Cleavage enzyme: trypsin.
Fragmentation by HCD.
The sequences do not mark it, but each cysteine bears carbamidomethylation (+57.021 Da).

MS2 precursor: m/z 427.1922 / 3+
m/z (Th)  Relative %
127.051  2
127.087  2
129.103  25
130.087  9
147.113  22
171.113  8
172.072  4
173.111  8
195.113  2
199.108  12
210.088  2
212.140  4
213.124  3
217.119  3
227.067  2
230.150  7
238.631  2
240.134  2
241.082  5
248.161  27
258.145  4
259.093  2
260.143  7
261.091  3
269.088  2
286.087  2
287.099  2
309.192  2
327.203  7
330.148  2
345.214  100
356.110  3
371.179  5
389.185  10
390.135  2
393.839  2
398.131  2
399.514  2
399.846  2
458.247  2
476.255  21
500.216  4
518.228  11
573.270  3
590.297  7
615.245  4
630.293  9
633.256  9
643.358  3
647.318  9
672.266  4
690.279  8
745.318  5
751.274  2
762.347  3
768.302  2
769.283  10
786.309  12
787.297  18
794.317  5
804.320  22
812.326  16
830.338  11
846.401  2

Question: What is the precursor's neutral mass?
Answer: It comes to 1278.555 Da, via (m/z − 1.00728) × 3.

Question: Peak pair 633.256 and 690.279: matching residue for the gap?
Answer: Gap of 57.023 observed, consistent with residue mass 57.021 for glycine (G).

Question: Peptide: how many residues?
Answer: 11 amino acid residues.

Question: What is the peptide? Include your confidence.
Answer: KMEEN[Deamidated]GNMPTK
Probability: 99%

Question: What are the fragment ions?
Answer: 129.103 = y1-H2O, 130.087 = y1-NH3, 147.113 = y1, 171.113 = internal-PT-CO, 172.072 = internal-GN, 173.111 = y3(2+), 199.108 = internal-PT, 230.150 = y2-H2O, 238.631 = y4(2+), 241.082 = internal-EE-H2O, 248.161 = y2, 259.093 = internal-EE, 260.143 = b2, 261.091 = internal-ME, 287.099 = internal-N[Deamidated]GN, 327.203 = y3-H2O, 330.148 = internal-MPT, 345.214 = y3, 371.179 = b3-H2O, 389.185 = b3, 390.135 = internal-MEE, 458.247 = y4-H2O, 476.255 = y4, 500.216 = b4-H2O, 518.228 = b4, 573.270 = y5-NH3, 590.297 = y5, 615.245 = b5-H2O, 630.293 = y6-NH3, 633.256 = b5, 647.318 = y6, 672.266 = b6-H2O, 690.279 = b6, 745.318 = y7-NH3, 762.347 = y7, 786.309 = b7-H2O, 787.297 = b7-NH3, 804.320 = b7

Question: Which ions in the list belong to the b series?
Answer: b2, b3, b4, b5, b6 and b7.

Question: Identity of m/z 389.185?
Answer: The peak at m/z 389.185 belongs to b3, i.e. the first 3 residues (KME), charge 1+.